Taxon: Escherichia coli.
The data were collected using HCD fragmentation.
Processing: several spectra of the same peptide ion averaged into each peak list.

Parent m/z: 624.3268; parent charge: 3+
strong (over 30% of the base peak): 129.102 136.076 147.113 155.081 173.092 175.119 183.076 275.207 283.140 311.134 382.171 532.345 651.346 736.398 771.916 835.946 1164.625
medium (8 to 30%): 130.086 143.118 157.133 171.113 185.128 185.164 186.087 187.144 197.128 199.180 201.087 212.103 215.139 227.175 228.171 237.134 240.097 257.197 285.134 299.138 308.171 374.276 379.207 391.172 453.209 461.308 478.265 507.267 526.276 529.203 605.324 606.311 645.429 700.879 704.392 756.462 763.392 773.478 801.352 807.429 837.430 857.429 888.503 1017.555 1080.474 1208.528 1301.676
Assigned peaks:
147.113  y1 +K
275.207  y2 +K
374.276  y3 +V
461.308  y4 +S
532.345  y5 +A
645.429  y6 +L
1017.555  y9 +EDQ
1164.625  y10 +F
1301.676  y11 +H
651.346  y11^2
700.879  y12^2 +V
736.398  y13^2 +A
771.916  y14^2 +A
807.429  y15^2 +A
835.946  y16^2 +G
201.087  b2 +EA
129.102  y1-H2O
130.086  y1-NH3
257.197  y2-H2O
756.462  y7-NH3
183.076  b2-H2O
240.097  b3-H2O
311.134  b4-H2O
382.171  b5-H2O
453.209  b6-H2O
1080.474  b11-H2O
1208.528  b12-H2O
173.092  a2
143.118  int(AV-CO)
157.133  int(LA-CO)
171.113  int(AV)
185.128  int(LA)
228.171  int(VK)
237.134  int(VH)
285.134  int(HF)
308.171  int(AVH)
379.207  int(AAVH)
529.203  int(HFED)
Rank 1: EAGAAAVHFEDQLASVKK (prob. 99%)
PTMs: none; Monoisotopic mass: 1869.9585 Da; Intensity explained: 67%; Cleavages seen: 14 of 17; From protein: Isocitrate lyase (aceA, P0A9G6); Species: Escherichia coli